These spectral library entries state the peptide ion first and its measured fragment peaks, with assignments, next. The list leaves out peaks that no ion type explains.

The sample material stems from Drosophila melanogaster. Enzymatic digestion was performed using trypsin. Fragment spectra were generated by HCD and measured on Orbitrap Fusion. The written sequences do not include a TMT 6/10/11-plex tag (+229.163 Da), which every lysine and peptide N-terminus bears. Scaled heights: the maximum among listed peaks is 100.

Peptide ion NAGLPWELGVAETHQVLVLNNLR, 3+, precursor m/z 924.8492
- 175.119 ... 8 y1
- 201.087 ... 3 int AE
- 228.134 ... 4 int QV
- 230.170 ... 7 intact tag
- 239.113 ... 6 int TH
- 256.144 ... 7 int PW-CO
- 266.124 ... 5 int HQ
- 284.139 ... 11 int PW
- 288.202 ... 3 y2
- 342.176 ... 2 int LNN
- 344.212 ... 9 b1
- 367.172 ... 4 int THQ
- 385.218 ... 3 y3-NH3
- 387.254 ... 4 a2
- 402.245 ... 2 y3
- 413.181 ... 19 int PWE
- 415.249 ... 8 b2
- 472.271 ... 30 b3
- 516.288 ... 7 y4
- 526.265 ... 3 int LPWE
- 557.360 ... 18 a4
- 583.287 ... 4 int PWELG
- 585.355 ... 100 b4
- 603.358 ... 3 y10 2+
- 629.372 ... 13 y5
- 682.407 ... 3 b5
- 728.440 ... 14 y6
- 840.492 ... 5 a6
- 841.525 ... 27 y7
- 868.486 ... 14 b6
- 916.977 ... 4 b15 2+
- 917.479 ... 6 b15 2+ isotope
- 940.592 ... 29 y8
- 969.534 ... 4 a7
- 997.529 ... 27 b7
- 1051.624 ... 5 y9-NH3
- 1068.650 ... 29 y9
- 1110.613 ... 7 b8
- 1167.634 ... 13 b9
- 1205.709 ... 15 y10
- 1266.702 ... 5 b10
- 1306.756 ... 8 y11
- 1337.738 ... 3 b11
- 1435.799 ... 6 y12
- 1466.782 ... 3 b12
- 1467.783 ... 3 b12 isotope
- 1506.835 ... 9 y13
- 1507.838 ... 10 y13 isotope
- 1662.924 ... 4 y15
- 1663.928 ... 6 y15 isotope
Match confidence: confident, 99%

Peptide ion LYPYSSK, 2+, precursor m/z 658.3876
- 136.076 ... 16 imm. Y
- 230.170 ... 100 intact tag
- 233.128 ... 4 int YP-CO
- 261.123 ... 3 int YP
- 315.259 ... 33 a1
- 343.254 ... 65 b1
- 376.275 ... 26 y1
- 405.731 ... 3 y5 2+
- 463.307 ... 13 y2
- 478.322 ... 17 a2
- 506.317 ... 42 b2
- 550.339 ... 23 y3
- 585.354 ... 3 b3-H2O
- 713.402 ... 13 y4
- 738.438 ... 2 a4
- 766.433 ... 4 b4
- 792.445 ... 3 y5-H2O
- 810.455 ... 75 y5
- 853.464 ... 4 b5
- 973.517 ... 29 y6
Match confidence: confident, 99%